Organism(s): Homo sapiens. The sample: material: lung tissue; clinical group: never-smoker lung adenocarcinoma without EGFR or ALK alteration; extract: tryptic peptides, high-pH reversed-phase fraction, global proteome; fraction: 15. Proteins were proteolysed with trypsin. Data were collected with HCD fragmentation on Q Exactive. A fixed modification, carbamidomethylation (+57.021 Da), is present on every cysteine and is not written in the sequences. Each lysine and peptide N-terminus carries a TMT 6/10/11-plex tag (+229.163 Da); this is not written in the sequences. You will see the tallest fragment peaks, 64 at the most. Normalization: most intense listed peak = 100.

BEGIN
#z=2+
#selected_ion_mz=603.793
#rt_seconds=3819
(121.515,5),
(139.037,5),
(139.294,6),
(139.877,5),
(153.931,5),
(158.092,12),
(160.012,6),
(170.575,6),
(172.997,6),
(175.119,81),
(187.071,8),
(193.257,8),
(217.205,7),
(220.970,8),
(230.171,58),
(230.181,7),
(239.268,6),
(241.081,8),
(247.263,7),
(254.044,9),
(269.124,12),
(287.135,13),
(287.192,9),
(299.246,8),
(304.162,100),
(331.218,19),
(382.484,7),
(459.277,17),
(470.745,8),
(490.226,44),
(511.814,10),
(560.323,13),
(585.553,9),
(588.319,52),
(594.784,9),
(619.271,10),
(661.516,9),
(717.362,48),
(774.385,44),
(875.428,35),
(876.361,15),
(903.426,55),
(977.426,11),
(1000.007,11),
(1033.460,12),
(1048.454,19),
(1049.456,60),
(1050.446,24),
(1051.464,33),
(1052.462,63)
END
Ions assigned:
175.119  y1 +R
304.162  y2 +E
490.226  y4 +GE
619.271  y5 +E
331.218  b1 +T
459.277  b2 +Q
588.319  b3 +E
717.362  b4 +E
774.385  b5 +G
903.426  b6 +E
158.092  y1-17
287.135  y2-17
560.323  a3
875.428  a6
594.784  precursor-18^2
187.071  internal EG
230.171  cleaved tag
Interpretation: TQEEGEER, probability 0.99
Monoisotopic mass: 1205.5727 Da
Bonds covered: 7 of 7
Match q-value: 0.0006
From protein: Diablo IAP-binding mitochondrial protein (DIABLO, Q9NR28)
Location: 220-227
Residues the ladder does not order: none